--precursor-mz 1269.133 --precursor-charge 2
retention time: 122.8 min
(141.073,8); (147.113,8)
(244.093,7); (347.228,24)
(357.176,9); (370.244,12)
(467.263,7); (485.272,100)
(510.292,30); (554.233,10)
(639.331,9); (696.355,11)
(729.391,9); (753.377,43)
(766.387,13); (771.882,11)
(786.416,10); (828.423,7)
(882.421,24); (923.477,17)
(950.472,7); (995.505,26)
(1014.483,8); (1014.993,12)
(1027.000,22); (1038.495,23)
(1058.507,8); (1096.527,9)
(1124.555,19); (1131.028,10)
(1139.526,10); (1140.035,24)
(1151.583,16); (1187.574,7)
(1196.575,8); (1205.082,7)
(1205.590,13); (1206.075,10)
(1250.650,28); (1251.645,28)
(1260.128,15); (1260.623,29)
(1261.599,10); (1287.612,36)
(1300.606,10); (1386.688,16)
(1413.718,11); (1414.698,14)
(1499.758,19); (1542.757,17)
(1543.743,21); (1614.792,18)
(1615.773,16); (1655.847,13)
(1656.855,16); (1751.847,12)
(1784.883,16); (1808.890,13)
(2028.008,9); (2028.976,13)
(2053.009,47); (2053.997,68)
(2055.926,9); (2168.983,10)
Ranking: {"KLQDPFGHDLVYELEGGEYSLK": 0.99}
PTMs: none; Chemical formula: C116H173N27O37; Calculated mass: 2536.2486 Da; Share of listed intensity explained: 85%; Organism: Bdellovibrio bacteriovorus
Labelled peaks:
ion	m/z
y1 +K	147.113
y3 +SL	347.228
y4 +Y	510.292
y5 +E	639.331
y6 +G	696.355
y7 +G	753.377
y8 +E	882.421
y9 +L	995.505
y10 +E	1124.555
y11 +Y	1287.612
y12 +V	1386.688
y13 +L	1499.758
y14 +D	1614.792
y15 +H	1751.847
y16 +G	1808.890
y18 +PF	2053.009
y18++	1027.000
y21++ +LQD	1205.082
b3 +KLQ	370.244
b4 +D	485.272
b6 +PF	729.391
b7 +G	786.416
b8 +H	923.477
b9 +D	1038.495
b10 +L	1151.583
b11 +V	1250.650
b12 +Y	1413.718
b13 +E	1542.757
b13++	771.882
b14 +L	1655.847
b14++	828.423
b15 +E	1784.883
b18++ +GGE	1014.483
b20++ +YS	1139.526
y20-NH3++	1140.035
y21-NH3++	1196.575
b4-H2O	467.263
b20-NH3++	1131.028
b21-NH3++	1187.574
parent-H2O++	1260.128
parent-NH3++	1260.623
internal-QD	244.093
internal-LQD	357.176
internal-PFGHD	554.233
b18++ iso1	1014.993
y21++ iso1	1205.590
b11 iso1	1251.645
b14 iso1	1656.855
y18 iso1	2053.997

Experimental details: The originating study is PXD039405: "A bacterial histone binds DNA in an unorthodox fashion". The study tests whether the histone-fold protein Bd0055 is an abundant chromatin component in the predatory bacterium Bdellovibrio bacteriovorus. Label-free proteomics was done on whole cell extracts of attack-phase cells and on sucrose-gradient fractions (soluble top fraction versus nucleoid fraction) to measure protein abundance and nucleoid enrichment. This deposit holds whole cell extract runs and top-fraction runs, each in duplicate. Sample details: organism: Bdellovibrio bacteriovorus; material: cells; extract: whole cell extract; method: Q Exactive, HCD, 120 min gradient. Cleaved with trypsin. These are HCD spectra.